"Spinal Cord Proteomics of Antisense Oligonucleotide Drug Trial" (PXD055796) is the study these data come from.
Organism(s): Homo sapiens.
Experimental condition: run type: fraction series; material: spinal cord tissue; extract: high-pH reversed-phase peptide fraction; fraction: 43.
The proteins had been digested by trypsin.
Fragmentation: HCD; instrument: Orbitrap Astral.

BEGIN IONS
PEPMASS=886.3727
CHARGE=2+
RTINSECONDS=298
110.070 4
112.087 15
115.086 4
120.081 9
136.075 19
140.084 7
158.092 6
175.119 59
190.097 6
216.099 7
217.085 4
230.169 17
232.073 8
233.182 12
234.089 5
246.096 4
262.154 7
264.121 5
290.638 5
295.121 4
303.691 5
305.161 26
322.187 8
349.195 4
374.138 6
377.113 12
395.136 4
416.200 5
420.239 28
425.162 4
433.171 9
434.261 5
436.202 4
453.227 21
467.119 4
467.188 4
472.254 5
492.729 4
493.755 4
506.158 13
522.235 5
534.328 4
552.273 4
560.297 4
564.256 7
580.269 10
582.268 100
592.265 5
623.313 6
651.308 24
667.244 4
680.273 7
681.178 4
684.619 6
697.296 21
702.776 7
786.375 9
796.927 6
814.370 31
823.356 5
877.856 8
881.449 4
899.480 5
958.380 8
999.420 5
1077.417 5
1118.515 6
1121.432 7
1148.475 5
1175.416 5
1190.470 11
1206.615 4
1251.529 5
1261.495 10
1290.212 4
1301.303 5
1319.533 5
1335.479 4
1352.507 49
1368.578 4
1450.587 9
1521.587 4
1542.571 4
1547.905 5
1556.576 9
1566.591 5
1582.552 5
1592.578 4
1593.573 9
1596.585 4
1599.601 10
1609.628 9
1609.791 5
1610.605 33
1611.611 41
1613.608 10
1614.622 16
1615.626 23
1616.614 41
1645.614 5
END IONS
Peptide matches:
- [TMTpro]-DC[Carbamidomethyl]AYC[Carbamidomethyl]TDEMFR [firm]
Molecular formula: C67[13C]7H111N17[15N]2O25S3
Calculated mass: 1770.7336 Da
Mass error: -1.6 ppm
Bonds covered: 9 of 10
Organism: Homo sapiens
Order not fixed by the main ion series: C5-T6
Fragment assignments:
ion	m/z
y1	175.12
y2	322.19
y3	453.23
y4	582.27
y5	697.30
y7	958.38
y8	1121.43
y10	1352.51
b1	420.24
b2	580.27
b3	651.31
b4	814.37
b7	1190.47
b8	1319.53
y1-NH3	158.09
y2-NH3	305.16
y3-NH3	436.20
y4-H2O	564.26
y5-NH3	680.27
y10-NH3	1335.48
a2	552.27
a3	623.31
a4	786.38
p-NH3++	877.86
int. C[Carbamidomethyl]A	232.07
int. C[Carbamidomethyl]TD	377.11
int. C[Carbamidomethyl]AY	395.14
imm R-NH3	112.09
imm F	120.08
imm Y	136.08